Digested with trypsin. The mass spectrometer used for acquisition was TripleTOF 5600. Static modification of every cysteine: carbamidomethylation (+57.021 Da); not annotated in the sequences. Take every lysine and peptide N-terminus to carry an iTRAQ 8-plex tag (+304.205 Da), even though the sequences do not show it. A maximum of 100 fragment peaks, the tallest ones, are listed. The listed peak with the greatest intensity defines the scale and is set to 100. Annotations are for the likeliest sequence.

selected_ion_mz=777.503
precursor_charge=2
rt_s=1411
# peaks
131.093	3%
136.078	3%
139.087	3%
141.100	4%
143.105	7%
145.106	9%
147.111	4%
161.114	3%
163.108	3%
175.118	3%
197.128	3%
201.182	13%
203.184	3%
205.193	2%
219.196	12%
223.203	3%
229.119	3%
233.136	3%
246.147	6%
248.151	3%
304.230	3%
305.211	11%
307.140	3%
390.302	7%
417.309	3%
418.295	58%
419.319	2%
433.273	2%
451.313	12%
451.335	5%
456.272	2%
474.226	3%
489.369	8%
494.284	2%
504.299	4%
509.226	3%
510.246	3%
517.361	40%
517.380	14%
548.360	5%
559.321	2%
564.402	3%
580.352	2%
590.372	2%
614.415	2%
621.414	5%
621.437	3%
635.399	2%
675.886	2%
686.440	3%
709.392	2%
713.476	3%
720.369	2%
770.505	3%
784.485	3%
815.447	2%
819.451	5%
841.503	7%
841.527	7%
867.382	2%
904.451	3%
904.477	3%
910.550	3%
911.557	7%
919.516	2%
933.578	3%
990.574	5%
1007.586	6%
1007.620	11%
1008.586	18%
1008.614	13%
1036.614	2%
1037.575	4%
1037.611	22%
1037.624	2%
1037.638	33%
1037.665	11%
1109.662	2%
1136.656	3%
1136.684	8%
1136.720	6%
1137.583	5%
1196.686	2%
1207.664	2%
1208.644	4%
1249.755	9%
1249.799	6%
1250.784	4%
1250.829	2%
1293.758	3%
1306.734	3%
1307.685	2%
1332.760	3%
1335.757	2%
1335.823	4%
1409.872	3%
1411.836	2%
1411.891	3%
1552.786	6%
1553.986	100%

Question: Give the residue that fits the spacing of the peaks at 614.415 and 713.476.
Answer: The gap comes to 99.061. The residue that fits is valine (V), residue mass 99.068.

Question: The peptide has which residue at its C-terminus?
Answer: Lysine (K)

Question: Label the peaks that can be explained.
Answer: 1553.986 parent+, 418.295 b1+, 517.361 b2+, 451.313 y1+, 305.211 intact tag, 1136.684 y8+, 489.369 a2+, 841.503 y5+, 390.302 a1+, 990.574 b7+, 621.414 y3+, 136.078 imm(Y), 770.505 b5+, 564.402 y2+, 713.476 b4+, 933.578 b6+, 784.485 y4+, 1037.624 y7+, 614.415 b3+

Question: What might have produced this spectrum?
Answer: LVPVGYGIK (prob. 0.99)

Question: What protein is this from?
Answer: OCEL domain-containing protein (Ahy_A09g046317, A0A445BPG3), residues 2105 to 2113; it is shared, with other genes numbering 3.

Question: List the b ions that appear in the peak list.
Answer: b1, b2, b3, b4, b5, b6 and b7.

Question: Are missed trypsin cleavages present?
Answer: Zero missed sites.

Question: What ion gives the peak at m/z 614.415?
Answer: You are looking at b3+ at m/z 614.415, which corresponds to the first 3 residues (LVP), charge 1+.